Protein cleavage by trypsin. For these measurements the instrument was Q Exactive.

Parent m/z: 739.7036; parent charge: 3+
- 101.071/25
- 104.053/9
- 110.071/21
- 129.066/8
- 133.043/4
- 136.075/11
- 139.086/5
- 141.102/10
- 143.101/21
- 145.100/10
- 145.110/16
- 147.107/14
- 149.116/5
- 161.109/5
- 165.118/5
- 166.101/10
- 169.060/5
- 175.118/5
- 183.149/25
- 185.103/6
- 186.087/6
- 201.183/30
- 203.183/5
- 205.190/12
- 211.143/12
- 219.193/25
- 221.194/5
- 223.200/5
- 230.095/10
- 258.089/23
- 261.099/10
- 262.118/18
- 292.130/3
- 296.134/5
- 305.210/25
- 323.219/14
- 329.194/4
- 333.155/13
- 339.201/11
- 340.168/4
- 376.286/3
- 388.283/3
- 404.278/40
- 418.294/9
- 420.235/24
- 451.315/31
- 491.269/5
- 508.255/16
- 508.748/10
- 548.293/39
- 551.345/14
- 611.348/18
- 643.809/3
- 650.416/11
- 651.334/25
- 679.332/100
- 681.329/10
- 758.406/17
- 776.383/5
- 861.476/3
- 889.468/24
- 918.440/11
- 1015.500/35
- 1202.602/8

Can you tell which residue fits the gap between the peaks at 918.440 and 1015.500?
Delta = 97.060; match: proline (P) (residue mass 97.053).

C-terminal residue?
K (lysine).

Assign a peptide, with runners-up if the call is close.
1. [+304.2054]-DAGMPIQGQPC[+57.0215]FC[+57.0215]K[+304.2054] [99%]

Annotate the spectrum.
101.071 Q immonium; 104.053 M immonium; 133.043 C(cam) immonium; 305.210 whole tag; 339.201 int. PIQ; 420.235 b1; 451.315 y1; 491.269 b2; 508.255 y5^2; 548.293 b3; 611.348 y2; 651.334 a4; 679.332 b4; 758.406 y3; 776.383 b5; 861.476 a6; 889.468 b6; 918.440 y4; 1015.500 y5; 1202.602 b9